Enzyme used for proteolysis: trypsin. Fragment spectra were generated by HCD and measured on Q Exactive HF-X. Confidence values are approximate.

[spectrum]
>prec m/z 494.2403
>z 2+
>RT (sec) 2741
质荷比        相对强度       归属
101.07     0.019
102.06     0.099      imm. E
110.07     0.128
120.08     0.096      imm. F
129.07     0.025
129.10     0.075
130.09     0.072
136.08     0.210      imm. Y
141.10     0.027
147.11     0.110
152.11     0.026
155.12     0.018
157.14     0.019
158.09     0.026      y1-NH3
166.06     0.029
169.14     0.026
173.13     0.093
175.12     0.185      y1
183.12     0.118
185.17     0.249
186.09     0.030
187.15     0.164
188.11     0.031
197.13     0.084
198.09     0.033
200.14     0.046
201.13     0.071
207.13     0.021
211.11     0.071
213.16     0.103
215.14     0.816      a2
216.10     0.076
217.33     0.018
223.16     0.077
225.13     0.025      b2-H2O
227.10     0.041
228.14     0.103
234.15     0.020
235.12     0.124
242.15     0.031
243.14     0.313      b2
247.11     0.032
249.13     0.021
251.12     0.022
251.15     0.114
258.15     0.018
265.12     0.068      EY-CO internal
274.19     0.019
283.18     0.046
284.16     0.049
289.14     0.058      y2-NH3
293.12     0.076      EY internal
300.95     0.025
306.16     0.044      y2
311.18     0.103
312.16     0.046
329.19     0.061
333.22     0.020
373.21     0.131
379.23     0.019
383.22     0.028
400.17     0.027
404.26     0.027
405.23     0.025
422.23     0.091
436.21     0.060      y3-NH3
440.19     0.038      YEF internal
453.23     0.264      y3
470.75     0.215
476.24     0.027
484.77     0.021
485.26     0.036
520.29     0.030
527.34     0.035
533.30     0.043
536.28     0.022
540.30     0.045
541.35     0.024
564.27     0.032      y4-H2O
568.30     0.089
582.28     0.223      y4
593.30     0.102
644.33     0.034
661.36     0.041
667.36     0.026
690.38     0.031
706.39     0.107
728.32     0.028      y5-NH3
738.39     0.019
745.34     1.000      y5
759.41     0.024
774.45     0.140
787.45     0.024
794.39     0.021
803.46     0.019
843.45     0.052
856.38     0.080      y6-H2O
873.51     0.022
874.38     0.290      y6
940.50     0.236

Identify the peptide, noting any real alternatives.
LEYEFMR - firm
Likely also present: LNTIVPHIGYPEK/3 at m/z 494.28, with y1 at 147.11, b2 at 228.14, b3 at 329.19, y3 at 373.21, y4 at 536.28, y5 at 593.30, y6 at 706.39, y7 at 843.45, y8 at 940.50